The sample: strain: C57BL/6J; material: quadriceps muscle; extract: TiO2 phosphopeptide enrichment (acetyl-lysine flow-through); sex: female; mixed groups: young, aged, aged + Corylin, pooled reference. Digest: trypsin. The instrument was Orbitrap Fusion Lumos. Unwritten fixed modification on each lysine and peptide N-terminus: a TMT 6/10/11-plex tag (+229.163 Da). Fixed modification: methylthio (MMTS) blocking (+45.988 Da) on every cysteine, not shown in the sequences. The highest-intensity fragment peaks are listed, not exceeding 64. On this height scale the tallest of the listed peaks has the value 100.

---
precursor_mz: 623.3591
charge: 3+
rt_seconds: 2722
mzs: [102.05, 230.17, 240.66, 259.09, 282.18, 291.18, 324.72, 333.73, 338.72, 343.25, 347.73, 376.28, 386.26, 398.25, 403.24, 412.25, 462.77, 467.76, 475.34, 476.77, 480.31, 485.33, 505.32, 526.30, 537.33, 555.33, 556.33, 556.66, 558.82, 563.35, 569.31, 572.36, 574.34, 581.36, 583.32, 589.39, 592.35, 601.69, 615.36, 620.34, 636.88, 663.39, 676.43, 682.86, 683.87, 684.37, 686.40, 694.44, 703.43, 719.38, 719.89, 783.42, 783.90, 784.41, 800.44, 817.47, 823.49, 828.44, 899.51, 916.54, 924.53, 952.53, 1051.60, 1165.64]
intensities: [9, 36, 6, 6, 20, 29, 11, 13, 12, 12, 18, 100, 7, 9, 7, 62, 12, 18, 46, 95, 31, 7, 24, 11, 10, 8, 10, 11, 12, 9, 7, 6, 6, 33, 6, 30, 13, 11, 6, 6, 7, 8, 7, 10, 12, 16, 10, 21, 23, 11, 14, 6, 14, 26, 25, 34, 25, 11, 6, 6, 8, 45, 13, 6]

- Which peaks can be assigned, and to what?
  376.28 = y1 +K; 475.34 = y2 +V; 589.39 = y3 +N; 703.43 = y4 +N; 817.47 = y5 +N; 916.54 = y6 +V; 343.25 = b1 +L; 480.31 = b2 +H; 240.66 = b2 2+; 581.36 = b3 +T; 291.18 = b3 2+; 694.44 = b4 +L; 347.73 = b4 2+; 823.49 = b5 +E; 412.25 = b5 2+; 952.53 = b6 +E; 476.77 = b6 2+; 1051.60 = b7 +V; 526.30 = b7 2+; 1165.64 = b8 +N; 583.32 = b8 2+; 572.36 = y3-NH3; 686.40 = y4-NH3; 800.44 = y5-NH3; 899.51 = y6-NH3; 563.35 = b3-H2O; 282.18 = b3-H2O 2+; 676.43 = b4-H2O; 338.72 = b4-H2O 2+; 403.24 = b5-H2O 2+; 467.76 = b6-H2O 2+; 924.53 = a6; 259.09 = int EE; 102.05 = imm. E; 230.17 = cleaved tag

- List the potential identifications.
  - LHTLEEVNNNVK (near certain)

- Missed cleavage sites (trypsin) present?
  No missed sites.